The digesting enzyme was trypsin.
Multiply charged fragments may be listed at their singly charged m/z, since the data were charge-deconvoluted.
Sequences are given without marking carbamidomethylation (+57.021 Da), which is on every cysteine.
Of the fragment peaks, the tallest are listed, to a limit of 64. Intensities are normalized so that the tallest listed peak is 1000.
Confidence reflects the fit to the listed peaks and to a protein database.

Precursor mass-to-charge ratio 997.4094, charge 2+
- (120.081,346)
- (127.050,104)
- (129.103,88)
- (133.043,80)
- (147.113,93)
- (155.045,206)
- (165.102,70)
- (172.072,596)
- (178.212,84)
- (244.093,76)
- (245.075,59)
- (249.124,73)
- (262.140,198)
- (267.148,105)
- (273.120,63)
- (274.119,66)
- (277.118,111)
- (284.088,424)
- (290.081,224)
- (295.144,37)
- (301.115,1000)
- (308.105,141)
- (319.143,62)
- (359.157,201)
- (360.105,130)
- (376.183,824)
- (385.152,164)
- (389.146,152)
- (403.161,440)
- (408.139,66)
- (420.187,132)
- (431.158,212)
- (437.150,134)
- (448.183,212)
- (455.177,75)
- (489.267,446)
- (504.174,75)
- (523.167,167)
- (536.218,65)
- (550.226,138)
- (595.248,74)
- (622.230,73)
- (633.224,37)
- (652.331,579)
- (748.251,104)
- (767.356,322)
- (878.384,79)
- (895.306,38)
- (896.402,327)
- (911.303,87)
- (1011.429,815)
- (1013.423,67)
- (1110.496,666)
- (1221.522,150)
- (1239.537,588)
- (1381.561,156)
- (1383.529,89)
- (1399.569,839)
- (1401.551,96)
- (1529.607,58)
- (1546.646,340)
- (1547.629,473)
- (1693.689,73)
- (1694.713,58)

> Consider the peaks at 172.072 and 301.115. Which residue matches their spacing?
The step is 129.043; glutamate (E) has residue mass 129.043 and matches it.

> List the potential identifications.
GNEFFCEVDEDYINDK, 99%

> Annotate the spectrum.
120.081 [imm(F)] | 129.103 [y1-H2O] | 133.043 [imm(C(cam))] | 147.113 [y1] | 155.045 [b2-NH3] | 172.072 [b2] | 244.093 [int NE] | 245.075 [int DE] | 249.124 [int EF-CO] | 262.140 [y2] | 267.148 [int FF-CO] | 273.120 [a3] | 277.118 [int EF] | 284.088 [b3-NH3] | 290.081 [int CE] | 295.144 [int FF] | 301.115 [b3] | 308.105 [int FC] | 359.157 [y3-NH3] | 360.105 [int DED] | 376.183 [y3] | 389.146 [int CEV] | 408.139 [int EDY] | 420.187 [a4] | 431.158 [b4-NH3] | 437.150 [int FCE] | 448.183 [b4] | 455.177 [int FFC] | 489.267 [y4] | 504.174 [int CEVD] | 523.167 [int DEDY] | 536.218 [int FCEV] | 595.248 [b5] | 652.331 [y5] | 767.356 [y6] | 878.384 [y7-H2O] | 896.402 [y7] | 1011.429 [y8] | 1110.496 [y9] | 1221.522 [y10-H2O] | 1239.537 [y10] | 1381.561 [y11-H2O] | 1399.569 [y11] | 1529.607 [y12-NH3] | 1546.646 [y12]

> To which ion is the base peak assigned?
At m/z 301.115 the ion is b3, which denotes the first 3 residues (GNE), charge 1+.